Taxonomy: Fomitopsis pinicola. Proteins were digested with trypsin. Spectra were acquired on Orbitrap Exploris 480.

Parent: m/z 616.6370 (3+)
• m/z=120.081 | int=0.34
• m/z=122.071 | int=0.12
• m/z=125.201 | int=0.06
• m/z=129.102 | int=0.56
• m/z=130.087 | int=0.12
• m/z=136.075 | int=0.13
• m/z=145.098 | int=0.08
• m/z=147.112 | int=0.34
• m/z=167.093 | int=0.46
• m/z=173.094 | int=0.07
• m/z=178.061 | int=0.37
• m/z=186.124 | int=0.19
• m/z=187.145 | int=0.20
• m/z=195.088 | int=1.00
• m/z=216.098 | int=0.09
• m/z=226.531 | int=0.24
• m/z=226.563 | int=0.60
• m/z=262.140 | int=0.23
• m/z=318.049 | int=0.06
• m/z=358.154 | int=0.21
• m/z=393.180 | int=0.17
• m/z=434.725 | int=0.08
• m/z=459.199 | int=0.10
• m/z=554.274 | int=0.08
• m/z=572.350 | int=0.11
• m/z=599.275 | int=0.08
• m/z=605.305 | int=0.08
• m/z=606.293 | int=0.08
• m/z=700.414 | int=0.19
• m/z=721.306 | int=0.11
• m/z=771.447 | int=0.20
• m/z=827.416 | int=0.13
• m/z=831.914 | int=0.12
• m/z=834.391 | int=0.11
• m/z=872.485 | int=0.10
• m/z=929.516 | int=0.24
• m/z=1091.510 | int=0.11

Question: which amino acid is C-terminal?
K, lysine.

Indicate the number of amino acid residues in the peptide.
Peptide length = 16 residues.

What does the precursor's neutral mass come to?
That works out to 1846.889 Da: (m/z − 1.00728) × 3.

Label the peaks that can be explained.
y1 +K 147.112, y2 +D 262.140, y3 +M 393.180, y5 +NV 606.293, y6 +D 721.306, y7 +I 834.391, y9 +EQ 1091.510, y14 2+ 827.416, b2 +GH 195.088, b3 +Y 358.154, b4 +T 459.199, y1-H2O 129.102, y1-NH3 130.087, b5-H2O 554.274, b8-H2O 2+ 434.725, a2 167.093, GK internal 186.124, imm(Y) 136.075

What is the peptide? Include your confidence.
  GHYTIGKEQIDNVMDK (high)

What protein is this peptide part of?
Tubulin alpha chain (FOMPIDRAFT_1040363, S8EJU1, Fomitopsis schrenkii), residues 103 to 118.

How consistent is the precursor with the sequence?
The theoretical value, m/z 616.6367, yields a relative error of +0.4 ppm.

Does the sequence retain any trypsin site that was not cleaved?
Uncut after K7; total 1.

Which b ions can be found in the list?
b2, b3 and b4.